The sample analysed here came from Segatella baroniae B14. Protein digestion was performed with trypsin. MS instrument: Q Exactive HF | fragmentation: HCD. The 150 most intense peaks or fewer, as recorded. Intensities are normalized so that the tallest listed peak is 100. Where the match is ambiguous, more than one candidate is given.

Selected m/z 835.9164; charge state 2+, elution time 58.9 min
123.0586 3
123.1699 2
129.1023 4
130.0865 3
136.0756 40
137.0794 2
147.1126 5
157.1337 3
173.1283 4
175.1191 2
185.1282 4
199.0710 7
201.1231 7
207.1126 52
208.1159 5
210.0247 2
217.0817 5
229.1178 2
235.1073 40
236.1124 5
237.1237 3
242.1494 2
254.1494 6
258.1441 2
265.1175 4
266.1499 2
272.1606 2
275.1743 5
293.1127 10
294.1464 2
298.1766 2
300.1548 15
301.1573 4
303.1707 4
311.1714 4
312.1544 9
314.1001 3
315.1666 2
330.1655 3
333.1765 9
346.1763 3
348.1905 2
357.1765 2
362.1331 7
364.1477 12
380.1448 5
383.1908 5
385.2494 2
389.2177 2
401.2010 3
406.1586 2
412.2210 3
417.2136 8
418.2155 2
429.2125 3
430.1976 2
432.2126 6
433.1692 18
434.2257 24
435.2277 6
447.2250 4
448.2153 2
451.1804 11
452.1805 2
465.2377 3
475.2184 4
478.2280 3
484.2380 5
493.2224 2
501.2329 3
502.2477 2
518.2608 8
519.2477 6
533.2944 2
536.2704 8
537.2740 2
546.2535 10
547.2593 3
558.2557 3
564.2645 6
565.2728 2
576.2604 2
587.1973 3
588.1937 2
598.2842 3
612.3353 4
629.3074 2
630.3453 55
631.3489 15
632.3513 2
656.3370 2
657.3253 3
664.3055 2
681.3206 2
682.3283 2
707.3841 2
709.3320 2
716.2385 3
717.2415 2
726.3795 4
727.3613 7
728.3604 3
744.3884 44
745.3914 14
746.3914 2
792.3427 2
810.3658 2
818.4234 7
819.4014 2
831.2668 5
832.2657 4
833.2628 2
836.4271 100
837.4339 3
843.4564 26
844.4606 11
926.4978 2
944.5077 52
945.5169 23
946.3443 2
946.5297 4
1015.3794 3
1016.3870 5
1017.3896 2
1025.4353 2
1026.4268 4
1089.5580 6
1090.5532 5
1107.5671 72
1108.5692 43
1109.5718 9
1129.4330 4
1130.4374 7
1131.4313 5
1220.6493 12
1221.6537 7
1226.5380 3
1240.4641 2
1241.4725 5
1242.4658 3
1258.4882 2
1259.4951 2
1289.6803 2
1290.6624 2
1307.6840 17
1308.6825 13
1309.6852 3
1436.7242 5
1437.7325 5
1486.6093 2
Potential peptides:
1. AYESLYTVNPVTGEK - 99%
Precursor mass error: -1.0 ppm | Intensity explained: 70% | Measured neutral mass: 1669.818 Da | Order not shown by the fragments: A1-Y2, G13-E14
Assignments:
* 1107.5671 = y10+
* 630.3453 = y6+
* 944.5077 = y9+
* 207.1126 = a2+
* 744.3884 = y7+
* 1108.5692 = y10+ isotope
* 136.0756 = Imm-Y
* 235.1073 = b2+
* 843.4564 = y8+
* 434.2257 = y4+
* 945.5169 = y9+ isotope
* 433.1692 = b4-H2O+
* 1307.6840 = y12+
* 631.3489 = y6+ isotope
* 745.3914 = y7+ isotope
* 1308.6825 = y12+ isotope
* 1220.6493 = y11+
* 364.1477 = b3+
* 451.1804 = b4+
* 844.4606 = y8+ isotope
* 546.2535 = b5-H2O+
* 293.1127 = int YE
* 333.1765 = y3+
* 312.1544 = int ESL-H2O
* 1109.5718 = y10+ 2nd isotope
* 536.2704 = a5+
* 1221.6537 = y11+ isotope
* 727.3613 = y7-NH3+
* 201.1231 = int SL
* 362.1331 = int YES-H2O
* 199.0710 = int ES-H2O
* 1089.5580 = y10-H2O+
* 435.2277 = y4+ isotope
* 564.2645 = b5+
* 147.1126 = y1+
* 380.1448 = int YES
* 208.1159 = a2+ isotope
* 236.1124 = b2+ isotope
* 217.0817 = int ES
* 484.2380 = int PVTGE
* 1436.7242 = y13+
* 1437.7325 = y13+ isotope
* 1090.5532 = y10-H2O+ isotope
* 129.1023 = y1-H2O+
* 612.3353 = y6-H2O+
* 265.1175 = int YT
* 311.1714 = int VNP
* 173.1283 = int SL-CO
* 726.3795 = y7-H2O+
* 330.1655 = int ESL
* 130.0865 = y1-NH3+
* 1309.6852 = y12+ 2nd isotope
* 547.2593 = b5-H2O+ isotope
* 237.1237 = int YT-CO
* 478.2280 = int YTVN
* 728.3604 = y7-NH3+ isotope
* 412.2210 = int TVNP
* 137.0794 = Imm-Y isotope
* 746.3914 = y7+ 2nd isotope
* 1289.6803 = y12-H2O+
* 533.2944 = y5+
* 810.3658 = b7-H2O+
* 1290.6624 = y12-NH3+
* 298.1766 = int PVT
* 258.1441 = y2-H2O+
* 315.1666 = y3-H2O+
* 926.4978 = y9-H2O+
* 452.1805 = b4+ isotope
* 632.3513 = y6+ 2nd isotope
* 537.2740 = a5+ isotope
* 565.2728 = b5+ isotope